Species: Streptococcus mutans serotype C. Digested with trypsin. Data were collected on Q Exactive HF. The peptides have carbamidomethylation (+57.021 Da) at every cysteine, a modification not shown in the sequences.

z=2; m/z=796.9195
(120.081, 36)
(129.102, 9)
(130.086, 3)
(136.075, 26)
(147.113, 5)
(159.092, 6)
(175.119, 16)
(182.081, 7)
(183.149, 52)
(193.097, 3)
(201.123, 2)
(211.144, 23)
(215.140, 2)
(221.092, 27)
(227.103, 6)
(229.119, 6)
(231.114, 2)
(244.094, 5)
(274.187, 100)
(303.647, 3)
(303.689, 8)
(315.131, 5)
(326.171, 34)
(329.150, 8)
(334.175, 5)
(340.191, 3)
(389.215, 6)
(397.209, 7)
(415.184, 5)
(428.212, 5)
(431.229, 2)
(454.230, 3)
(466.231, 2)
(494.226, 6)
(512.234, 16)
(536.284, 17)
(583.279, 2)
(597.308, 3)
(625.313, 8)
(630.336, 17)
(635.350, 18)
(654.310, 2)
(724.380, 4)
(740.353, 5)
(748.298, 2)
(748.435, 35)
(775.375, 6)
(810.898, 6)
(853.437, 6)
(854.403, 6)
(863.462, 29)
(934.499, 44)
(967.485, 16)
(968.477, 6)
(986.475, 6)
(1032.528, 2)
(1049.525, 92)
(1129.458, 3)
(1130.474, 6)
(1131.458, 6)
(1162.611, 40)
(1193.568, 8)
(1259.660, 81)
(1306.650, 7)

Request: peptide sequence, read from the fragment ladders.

The precursor ion (m/z 796.9195, charge 2+) has a neutral mass of 1591.824 Da.

y ladder as read from the C-terminus, with water plus a proton (19.018) as the base:
y1 175.119: +156.101 = R
y2 274.187: +99.068 = V
y3 389.215: +115.028 = D
y4 536.284: +147.069 = F
y5 635.350: +99.066 = V
y6 748.435: +113.085 = L/I
y7 863.462: +115.027 = D
y8 934.499: +71.037 = A
y9 1049.525: +115.026 = D
y10 1162.611: +113.086 = L/I
y11 1259.660: +97.049 = P
Last y ion to MH+: 333.17 = an unread stretch

Starting from a proton (1.007), the b series reads from the N-terminus:
b2 221.092: +220.085 = a mass that would fit G + Y
b3 334.175: +113.083 = L/I
b4 431.229: +97.054 = P

Combined: <gap 220.085>LPLDADLVFDVR. These steps give only the mass of each gap. L stands for leucine or isoleucine, which have the same mass.

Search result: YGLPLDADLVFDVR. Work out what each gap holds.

220.085: YG, 220.085 by calculation
Peptide mass: 1591.825 Da (calculated).

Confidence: 0.99
Explained peaks: 120.081 -> imm(F) | 136.075 -> imm(Y) | 175.119 -> y1+ | 183.149 -> internal LP-CO | 193.097 -> a2+ | 201.123 -> internal LD-CO | 211.144 -> internal LP | 221.092 -> b2+ | 229.119 -> internal LD | 274.187 -> y2+ | 326.171 -> internal PLD | 334.175 -> b3+ | 389.215 -> y3+ | 397.209 -> internal PLDA | 415.184 -> internal LDAD | 431.229 -> b4+ | 512.234 -> internal PLDAD | 536.284 -> y4+ | 630.336 -> y11++ | 635.350 -> y5+ | 748.435 -> y6+ | 863.462 -> y7+ | 934.499 -> y8+ | 1049.525 -> y9+ | 1162.611 -> y10+ | 1259.660 -> y11+